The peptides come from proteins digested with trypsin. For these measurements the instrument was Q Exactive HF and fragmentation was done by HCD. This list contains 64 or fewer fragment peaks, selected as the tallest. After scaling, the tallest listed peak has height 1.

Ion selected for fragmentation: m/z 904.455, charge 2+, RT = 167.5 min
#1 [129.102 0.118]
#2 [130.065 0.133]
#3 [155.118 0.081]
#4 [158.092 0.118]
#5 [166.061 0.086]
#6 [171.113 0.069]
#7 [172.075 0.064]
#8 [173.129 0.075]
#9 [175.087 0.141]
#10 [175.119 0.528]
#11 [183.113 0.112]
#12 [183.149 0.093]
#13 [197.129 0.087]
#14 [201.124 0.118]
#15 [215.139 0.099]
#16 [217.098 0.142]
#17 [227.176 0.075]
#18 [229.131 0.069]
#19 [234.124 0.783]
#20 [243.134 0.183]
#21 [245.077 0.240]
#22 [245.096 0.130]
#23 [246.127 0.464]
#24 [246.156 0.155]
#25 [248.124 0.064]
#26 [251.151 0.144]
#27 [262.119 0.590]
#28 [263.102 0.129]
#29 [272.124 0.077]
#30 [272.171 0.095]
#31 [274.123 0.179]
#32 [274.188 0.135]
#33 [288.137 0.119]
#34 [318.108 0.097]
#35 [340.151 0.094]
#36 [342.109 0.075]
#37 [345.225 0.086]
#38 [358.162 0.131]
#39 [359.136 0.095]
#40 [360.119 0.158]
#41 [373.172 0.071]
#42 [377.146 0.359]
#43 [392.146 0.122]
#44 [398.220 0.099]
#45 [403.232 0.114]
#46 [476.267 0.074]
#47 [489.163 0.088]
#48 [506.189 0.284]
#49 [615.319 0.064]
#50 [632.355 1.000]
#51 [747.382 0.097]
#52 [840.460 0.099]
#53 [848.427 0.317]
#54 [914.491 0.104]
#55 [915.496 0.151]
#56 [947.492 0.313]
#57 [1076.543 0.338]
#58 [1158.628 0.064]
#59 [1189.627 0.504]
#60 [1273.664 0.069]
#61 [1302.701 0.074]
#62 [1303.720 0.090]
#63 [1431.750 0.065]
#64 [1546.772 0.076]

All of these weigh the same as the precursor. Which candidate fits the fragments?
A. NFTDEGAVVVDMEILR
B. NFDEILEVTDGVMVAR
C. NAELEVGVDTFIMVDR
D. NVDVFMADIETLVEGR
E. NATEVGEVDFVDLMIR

B, namely NFDEILEVTDGVMVAR. A count of matched b and y ions gives 3 for A, 16 for B, 2 for C, 1 for D and 1 for E.

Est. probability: 0.99
Labelled peaks: 175.119 is y1 | 246.156 is y2 | 345.225 is y3 | 476.267 is y4 | 632.355 is y6 | 747.382 is y7 | 848.427 is y8 | 947.492 is y9 | 1076.543 is y10 | 1189.627 is y11 | 1302.701 is y12 | 1431.750 is y13 | 1546.772 is y14 | 262.119 is b2 | 377.146 is b3 | 506.189 is b4 | 158.092 is y1-NH3 | 229.131 is y2-NH3 | 245.096 is b2-NH3 | 359.136 is b3-H2O | 360.119 is b3-NH3 | 489.163 is b4-NH3 | 234.124 is a2 | 171.113 is internal VA | 173.129 is internal VT-CO | 183.113 is internal VT-H2O | 201.124 is internal VT | 215.139 is internal EI-CO | 227.176 is internal IL | 243.134 is internal EI | 245.077 is internal DE | 263.102 is internal FD | 272.124 is internal DGV | 288.137 is internal GVM | 340.151 is internal DEI-H2O | 358.162 is internal DEI | 373.172 is internal VTDG | 392.146 is internal FDE